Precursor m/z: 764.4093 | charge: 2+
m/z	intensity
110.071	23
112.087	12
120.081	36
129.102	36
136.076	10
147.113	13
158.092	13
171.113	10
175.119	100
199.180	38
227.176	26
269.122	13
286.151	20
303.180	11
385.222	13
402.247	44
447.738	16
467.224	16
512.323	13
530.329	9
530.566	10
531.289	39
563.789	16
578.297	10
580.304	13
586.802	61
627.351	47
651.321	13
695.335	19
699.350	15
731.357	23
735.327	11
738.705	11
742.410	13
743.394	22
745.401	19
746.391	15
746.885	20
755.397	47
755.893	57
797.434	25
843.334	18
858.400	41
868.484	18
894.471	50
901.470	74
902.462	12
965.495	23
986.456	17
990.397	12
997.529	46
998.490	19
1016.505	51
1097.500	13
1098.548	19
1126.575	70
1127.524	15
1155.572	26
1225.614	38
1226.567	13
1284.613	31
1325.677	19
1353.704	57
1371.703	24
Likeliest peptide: LLERDGLAEEVQR
How sure: 0.99
Mods: none | Chemical formula: C64H110N20O23 | Theoretical neutral mass: 1526.8053 Da | Precursor mass error: -0.8 ppm | Intensity explained: 61% | Backbone bonds with an ion: 10 of 12 | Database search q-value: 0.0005 | Neutral mass: 1526.804 Da | Cleavage: one end was not made by the enzyme
What each peak is:
m/z 175.119: y(1)+
m/z 303.180: y(2)+
m/z 402.247: y(3)+
m/z 531.289: y(4)+
m/z 731.357: y(6)+
m/z 901.470: y(8)+
m/z 1016.505: y(9)+
m/z 586.802: y(10)++
m/z 651.321: y(11)++
m/z 227.176: b(2)+
m/z 512.323: b(4)+
m/z 627.351: b(5)+
m/z 868.484: b(8)+
m/z 997.529: b(9)+
m/z 1126.575: b(10)+
m/z 563.789: b(10)++
m/z 1353.704: b(12)+
m/z 158.092: y(1)-NH3+
m/z 286.151: y(2)-NH3+
m/z 385.222: y(3)-NH3+
m/z 998.490: y(9)-H2O+
m/z 1155.572: y(10)-NH3+
m/z 578.297: y(10)-NH3++
m/z 1284.613: y(11)-NH3+
m/z 699.350: y(12)-NH3++
m/z 199.180: a(2)+
m/z 755.397: precursor-H2O++
m/z 755.893: precursor-NH3++
m/z 171.113: int(GL)
m/z 112.087: immonium R-NH3

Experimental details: The study's record names Homo sapiens and Mus musculus. Mouse cerebellum lysed in 8 M urea, in-solution trypsin digestion, label-free nLC-ESI-MS/MS on Orbitrap Exploris 480; sacsin immunoprecipitation eluates from differentiated SH-SY5Y cells analysed on Q Exactive HF. Recorded for this sample: strain: C57BL/6; material: cerebellum; genotype: wild type; extract: whole tissue lysate (8 M urea); method: Orbitrap Exploris 480. enzyme=trypsin. MS2 fragmentation method: HCD.